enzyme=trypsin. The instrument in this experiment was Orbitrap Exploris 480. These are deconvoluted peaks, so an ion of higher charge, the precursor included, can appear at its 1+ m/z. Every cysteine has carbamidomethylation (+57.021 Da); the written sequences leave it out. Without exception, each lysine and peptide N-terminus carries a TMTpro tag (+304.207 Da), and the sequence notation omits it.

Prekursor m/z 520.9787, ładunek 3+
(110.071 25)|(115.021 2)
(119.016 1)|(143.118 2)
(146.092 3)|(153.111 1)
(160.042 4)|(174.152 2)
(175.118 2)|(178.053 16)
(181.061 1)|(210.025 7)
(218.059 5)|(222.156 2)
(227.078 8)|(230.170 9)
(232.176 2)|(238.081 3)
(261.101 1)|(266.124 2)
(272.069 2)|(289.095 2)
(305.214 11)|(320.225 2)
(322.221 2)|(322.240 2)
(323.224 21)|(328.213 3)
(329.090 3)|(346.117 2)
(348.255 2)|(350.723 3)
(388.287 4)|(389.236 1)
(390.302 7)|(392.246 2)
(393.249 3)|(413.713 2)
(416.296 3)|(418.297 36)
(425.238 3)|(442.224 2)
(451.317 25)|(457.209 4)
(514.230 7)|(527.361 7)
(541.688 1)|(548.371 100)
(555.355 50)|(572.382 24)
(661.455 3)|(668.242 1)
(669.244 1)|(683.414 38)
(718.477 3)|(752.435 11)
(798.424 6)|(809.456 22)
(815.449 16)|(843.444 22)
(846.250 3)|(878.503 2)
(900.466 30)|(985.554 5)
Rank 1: LHQCGLPK
How sure: almost certain, 99%
Mods: only the fixed ones; Elemental formula: C57[13C]14H119N15[15N]4O17S; Theoretical neutral mass: 1559.9103 Da; Error: +2.5 ppm; Share of listed intensity explained: 66%; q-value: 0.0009; Measured neutral mass: 1559.914 Da
Peak annotations: 451.32 = y1+ | 548.37 = y2+ | 661.46 = y3+ | 718.48 = y4+ | 878.50 = y5+ | 418.30 = b1+ | 555.36 = b2+ | 683.41 = b3+ | 843.44 = b4+ | 900.47 = b5+ | 413.71 = b4-NH3++ | 442.22 = b5-NH3++ | 390.30 = a1+ | 527.36 = a2+ | 815.45 = a4+ | 218.06 = int. CG | 261.10 = int. QC-CO | 266.12 = int. HQ | 289.10 = int. QC | 346.12 = int. QCG | 110.07 = immonium H | 305.21 = cleaved tag